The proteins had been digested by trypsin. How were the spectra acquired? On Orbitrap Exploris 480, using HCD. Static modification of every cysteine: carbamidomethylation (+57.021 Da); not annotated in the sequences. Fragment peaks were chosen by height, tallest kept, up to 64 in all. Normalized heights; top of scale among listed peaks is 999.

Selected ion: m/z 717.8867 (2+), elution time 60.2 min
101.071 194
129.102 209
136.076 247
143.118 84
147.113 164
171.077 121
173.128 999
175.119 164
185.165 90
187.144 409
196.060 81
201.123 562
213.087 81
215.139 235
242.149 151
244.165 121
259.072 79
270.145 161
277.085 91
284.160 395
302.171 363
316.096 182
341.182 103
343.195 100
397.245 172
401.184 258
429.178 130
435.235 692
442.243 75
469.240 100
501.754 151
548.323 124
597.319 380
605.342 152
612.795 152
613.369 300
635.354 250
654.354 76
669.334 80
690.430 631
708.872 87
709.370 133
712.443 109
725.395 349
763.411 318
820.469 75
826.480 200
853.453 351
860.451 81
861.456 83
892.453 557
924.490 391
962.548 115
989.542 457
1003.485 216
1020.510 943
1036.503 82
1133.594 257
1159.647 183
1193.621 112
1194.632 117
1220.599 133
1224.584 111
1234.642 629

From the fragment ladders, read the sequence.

From precursor m/z 717.8867 and charge 2+, the neutral mass comes to 1433.759 Da.

The y-ion series, read from the C-terminus, with a start of 19.018 (water plus a proton):
y1 175.119: +156.101 = R
y3 435.235: +260.116 = tentatively L/I + M(+15.99), or P + Y, order unknown
y4 548.323: +113.088 = L/I
y5 635.354: +87.031 = S
y6 763.411: +128.057 = Q
y7 892.453: +129.042 = E
y8 1020.510: +128.057 = Q
y9 1133.594: +113.084 = L/I
y10 1234.642: +101.048 = T
From the last y ion to the whole peptide (MH+): 200.12 = tentatively L/I + S, or T + V, order unknown

From the N-terminus, the b series, with one proton (1.007) as its origin:
b2 201.123: +200.116 = tentatively L/I + S, or T + V, order unknown
b3 302.171: +101.048 = T

Reading, N- to C-terminus: (200.116 Da)TLQEQSL(260.116 Da)R (unresolved stretches are given as masses). L stands for leucine or isoleucine, which have the same mass.

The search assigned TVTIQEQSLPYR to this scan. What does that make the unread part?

200.116 Da is TV, whose residues add up to 200.116.
260.116 Da is PY, whose residues add up to 260.116.
The peptide's calculated mass is 1433.751 Da.

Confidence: 99%
Peak annotations:
y1 175.119
y3 435.235
y4 548.323
y5 635.354
y6 763.411
y7 892.453
y8 1020.510
y9 1133.594
y10 1234.642
b2 201.123
b3 302.171
y8-17 1003.485
y8-18^2+ 501.754
b3-18 284.160
b4-18 397.245
a2 173.128
parent-18^2+ 708.872
parent-17^2+ 709.370
internal TI-28 187.144
internal TI 215.139
internal IQ 242.149
internal TIQ 343.195
immonium Q 101.071
immonium Y 136.076